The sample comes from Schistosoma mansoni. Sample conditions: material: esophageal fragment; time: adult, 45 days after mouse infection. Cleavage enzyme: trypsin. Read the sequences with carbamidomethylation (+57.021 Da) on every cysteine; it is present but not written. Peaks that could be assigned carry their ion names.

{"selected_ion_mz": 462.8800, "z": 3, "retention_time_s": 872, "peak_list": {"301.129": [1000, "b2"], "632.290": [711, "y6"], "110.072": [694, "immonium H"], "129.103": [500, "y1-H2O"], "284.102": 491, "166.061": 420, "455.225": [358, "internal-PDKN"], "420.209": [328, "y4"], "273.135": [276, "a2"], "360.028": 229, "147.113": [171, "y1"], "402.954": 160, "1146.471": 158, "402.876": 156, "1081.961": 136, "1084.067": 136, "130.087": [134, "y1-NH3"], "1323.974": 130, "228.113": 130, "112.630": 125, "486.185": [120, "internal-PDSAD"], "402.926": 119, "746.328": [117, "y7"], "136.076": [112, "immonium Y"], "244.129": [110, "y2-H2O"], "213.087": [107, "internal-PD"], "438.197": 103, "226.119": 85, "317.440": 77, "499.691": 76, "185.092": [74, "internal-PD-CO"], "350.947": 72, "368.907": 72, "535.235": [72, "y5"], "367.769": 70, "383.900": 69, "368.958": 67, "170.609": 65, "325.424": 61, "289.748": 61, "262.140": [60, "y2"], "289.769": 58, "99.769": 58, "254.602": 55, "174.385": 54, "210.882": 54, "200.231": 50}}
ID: YHPDKNPDSADK, probability 0.99
Formula: C59H87N17O22
Monoisotopic mass: 1385.6212 Da
Mass error: -2.2 ppm
Bond coverage: 7 of 11
Stretches of unproven order: Y1-H2, P3-K5, S9-A10